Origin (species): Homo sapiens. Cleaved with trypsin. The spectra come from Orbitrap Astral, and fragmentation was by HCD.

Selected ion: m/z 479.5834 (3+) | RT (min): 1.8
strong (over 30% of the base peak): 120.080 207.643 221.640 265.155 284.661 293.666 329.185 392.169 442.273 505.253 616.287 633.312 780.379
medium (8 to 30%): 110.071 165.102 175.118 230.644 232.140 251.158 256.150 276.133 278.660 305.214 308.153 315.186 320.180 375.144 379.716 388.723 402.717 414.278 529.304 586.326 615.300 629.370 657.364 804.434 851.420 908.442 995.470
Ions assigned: y1 +R at 175.118, y2 +G at 232.140, y3 +C(+57.02) at 392.169, y4 +L at 505.253, y5 +Q at 633.312, y6 +F at 780.379, y7 +A at 851.420, y8 +G at 908.442, y9 +S at 995.470, b1 +(+304.21)-H at 442.273, b1²⁺ at 221.640, b2 +S at 529.304, b2²⁺ at 265.155, b3 +G at 586.326, b3²⁺ at 293.666, b4 +A at 657.364, b4²⁺ at 329.185, b5 +F at 804.434, b5²⁺ at 402.717, y3-NH3 at 375.144, y5-NH3 at 616.287, b2-H2O²⁺ at 256.150, b3-H2O²⁺ at 284.661, b4-H2O²⁺ at 320.180, a1 at 414.278, a4 at 629.370, internal-FQ at 276.133, immonium H at 110.071, immonium F at 120.080, cleaved tag at 305.214
Sequences that fit: {"(+304.21)-HSGAFQLC(+57.02)GR": "99%"}
Calculated mass: 1435.7315 Da
Bonds covered: 9 of 9
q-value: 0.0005
Source protein: E3 ubiquitin-protein ligase UBR1 (UBR1, Q8IWV7)
Position in protein: 92-101
Taxon: Homo sapiens